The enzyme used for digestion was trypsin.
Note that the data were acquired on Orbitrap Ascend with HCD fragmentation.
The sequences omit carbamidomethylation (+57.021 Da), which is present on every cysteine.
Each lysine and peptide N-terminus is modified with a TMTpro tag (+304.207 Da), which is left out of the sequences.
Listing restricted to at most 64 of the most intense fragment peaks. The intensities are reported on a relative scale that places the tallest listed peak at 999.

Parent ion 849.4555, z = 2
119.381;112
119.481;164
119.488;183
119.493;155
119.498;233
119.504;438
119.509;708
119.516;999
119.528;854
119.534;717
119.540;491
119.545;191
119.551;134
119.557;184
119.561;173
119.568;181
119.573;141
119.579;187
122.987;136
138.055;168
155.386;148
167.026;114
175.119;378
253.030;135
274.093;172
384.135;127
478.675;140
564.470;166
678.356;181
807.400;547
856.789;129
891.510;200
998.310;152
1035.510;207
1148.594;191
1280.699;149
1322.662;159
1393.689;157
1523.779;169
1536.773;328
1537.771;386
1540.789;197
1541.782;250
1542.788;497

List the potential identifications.
ASSIIDELFQDR
P(correct): 99%
Also possible: none close

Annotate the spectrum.
| m/z | ion |
|---|---|
| 807.400 | y6 |
| 175.119 | y1 |
| 1035.510 | y8 |
| 891.510 | b6 |
| 1148.594 | y9 |
| 678.356 | y5 |
| 1523.779 | b11 |
| 1322.662 | y11 |
| 1280.699 | b9 |

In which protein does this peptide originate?
Clusterin (CLU, P10909), residues 183 to 194.

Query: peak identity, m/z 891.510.
The peak at m/z 891.510 comes from b6, that is, the first 6 residues (ASSIID), charge 1+.

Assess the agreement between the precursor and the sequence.
Expected m/z 849.4551; deviation +0.5 ppm.

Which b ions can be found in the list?
b6, b9 and b11.